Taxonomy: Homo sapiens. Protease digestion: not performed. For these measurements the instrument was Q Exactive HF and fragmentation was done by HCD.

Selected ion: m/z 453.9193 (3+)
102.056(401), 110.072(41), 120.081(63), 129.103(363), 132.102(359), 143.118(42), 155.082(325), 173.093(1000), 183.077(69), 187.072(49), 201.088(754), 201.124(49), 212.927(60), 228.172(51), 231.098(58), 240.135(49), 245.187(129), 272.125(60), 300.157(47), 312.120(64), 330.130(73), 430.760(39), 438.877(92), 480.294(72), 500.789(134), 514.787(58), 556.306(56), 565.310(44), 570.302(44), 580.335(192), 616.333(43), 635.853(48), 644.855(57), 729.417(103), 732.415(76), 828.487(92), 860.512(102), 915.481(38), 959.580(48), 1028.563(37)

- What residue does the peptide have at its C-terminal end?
  It is leucine or isoleucine (L/I).

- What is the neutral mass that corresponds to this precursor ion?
  Computed: 1358.736 Da. Method: (m/z − 1.00728) × 3.

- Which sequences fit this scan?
  1. AEAEVKEKTELL 99%

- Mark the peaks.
  imm(E) = 102.056 | y1 = 132.102 | a2 = 173.093 | b2-H2O = 183.077 | b2 = 201.088 | internal VK = 228.172 | internal TE = 231.098 | y2 = 245.187 | b3 = 272.125 | internal AEV = 300.157 | internal EAE-H2O = 312.120 | internal EAE = 330.130 | y7^2 = 430.760 | y8^2 = 480.294 | y10^2 = 580.335 | y11-H2O^2 = 635.853 | y11^2 = 644.855 | y6 = 732.415 | y7 = 860.512 | y8 = 959.580

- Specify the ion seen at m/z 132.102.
  The peak at m/z 132.102 belongs to y1, i.e. the last residue (L), charge 1+.

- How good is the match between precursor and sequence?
  With a calculated m/z of 453.9170, the error comes to +5.0 ppm.

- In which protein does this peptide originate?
  Centromere protein F (CENPF, P49454), residues 2005 to 2016.

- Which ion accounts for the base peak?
  The peak at m/z 173.093 is assigned to a2, which represents the first 2 residues (AE), charge 1+, minus CO.